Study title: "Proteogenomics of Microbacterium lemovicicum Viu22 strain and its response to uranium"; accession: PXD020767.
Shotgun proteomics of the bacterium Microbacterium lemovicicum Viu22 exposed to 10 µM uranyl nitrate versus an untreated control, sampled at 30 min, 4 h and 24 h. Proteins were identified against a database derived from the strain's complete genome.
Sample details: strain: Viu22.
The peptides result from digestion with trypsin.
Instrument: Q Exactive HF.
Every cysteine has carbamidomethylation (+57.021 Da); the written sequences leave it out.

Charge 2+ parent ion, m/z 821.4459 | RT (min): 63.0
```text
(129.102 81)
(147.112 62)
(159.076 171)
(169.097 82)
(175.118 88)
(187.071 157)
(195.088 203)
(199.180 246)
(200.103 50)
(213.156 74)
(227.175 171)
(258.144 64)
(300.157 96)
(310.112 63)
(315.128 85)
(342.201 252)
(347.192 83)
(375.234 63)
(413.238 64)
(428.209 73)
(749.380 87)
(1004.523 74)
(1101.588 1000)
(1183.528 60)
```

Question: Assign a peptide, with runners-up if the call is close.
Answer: LLDAQPAIASTADVTR (very strong)

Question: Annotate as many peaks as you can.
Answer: {"internal AS": 159.076, "internal PA": 169.097, "y1": 175.118, "internal DA": 187.071, "a2": 199.180, "internal AQ": 200.103, "b2": 227.175, "internal LDA": 300.157, "internal DAQ": 315.128, "b3": 342.201, "y3": 375.234, "b4": 413.238, "y7": 749.380, "y11": 1101.588}

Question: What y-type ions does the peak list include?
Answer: y1, y3, y7 and y11.

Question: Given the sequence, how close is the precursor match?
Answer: The calculated m/z equals 821.4440; accordingly, the error equals +2.4 ppm.

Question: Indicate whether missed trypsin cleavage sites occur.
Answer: No missed cleavages.